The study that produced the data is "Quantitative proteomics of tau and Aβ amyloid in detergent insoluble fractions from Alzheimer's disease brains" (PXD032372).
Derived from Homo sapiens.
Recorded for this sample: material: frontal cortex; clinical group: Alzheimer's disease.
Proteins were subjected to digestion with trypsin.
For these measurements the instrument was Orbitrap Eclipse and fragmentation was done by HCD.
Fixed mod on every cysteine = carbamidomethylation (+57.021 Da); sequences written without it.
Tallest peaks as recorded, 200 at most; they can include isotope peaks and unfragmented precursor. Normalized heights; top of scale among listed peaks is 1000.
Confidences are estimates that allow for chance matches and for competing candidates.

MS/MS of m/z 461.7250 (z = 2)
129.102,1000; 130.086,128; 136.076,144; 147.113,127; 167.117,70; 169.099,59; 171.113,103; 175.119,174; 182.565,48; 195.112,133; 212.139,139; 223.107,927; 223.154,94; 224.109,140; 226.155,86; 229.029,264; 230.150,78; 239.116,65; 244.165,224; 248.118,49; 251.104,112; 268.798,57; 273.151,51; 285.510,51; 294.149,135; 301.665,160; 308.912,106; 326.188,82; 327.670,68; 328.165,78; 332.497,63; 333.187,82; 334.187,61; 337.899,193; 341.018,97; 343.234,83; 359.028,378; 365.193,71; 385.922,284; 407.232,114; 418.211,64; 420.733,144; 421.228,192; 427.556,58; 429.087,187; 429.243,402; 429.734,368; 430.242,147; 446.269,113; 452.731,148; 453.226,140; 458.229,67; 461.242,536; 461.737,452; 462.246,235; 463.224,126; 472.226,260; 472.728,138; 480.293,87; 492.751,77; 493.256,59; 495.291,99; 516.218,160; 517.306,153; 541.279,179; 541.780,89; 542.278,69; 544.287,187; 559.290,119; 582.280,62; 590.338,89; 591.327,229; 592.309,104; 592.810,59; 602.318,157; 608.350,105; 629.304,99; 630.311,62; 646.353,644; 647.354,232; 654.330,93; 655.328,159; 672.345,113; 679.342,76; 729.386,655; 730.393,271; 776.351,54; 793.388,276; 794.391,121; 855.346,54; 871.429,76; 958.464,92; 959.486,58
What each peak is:
147.11	y1+
294.15	y2+
407.23	y3+
544.29	y4+
672.35	y5+
418.21	y6++
251.10	b2+
516.22	b4+
629.30	b5+
776.35	b6+
129.10	y1-H2O+
130.09	y1-NH3+
230.15	y2-CH4SO+
343.23	y3-CH4SO+
480.29	y4-CH4SO+
608.35	y5-CH4SO+
655.33	y5-NH3+
328.17	y5-NH3++
223.11	a2+
136.08	Imm-Y
224.11	a2+ 13C
630.31	b5+ 13C
Interpretation: SYQHIM[+15.9949]K - very strong, 99%
Formula: C40H63N11O12S; Mass error: -2.6 ppm; Bond coverage: 6 of 6; Source protein: Ras-related protein Rab-15 (RAB15, P59190); Residues the ladder does not order: none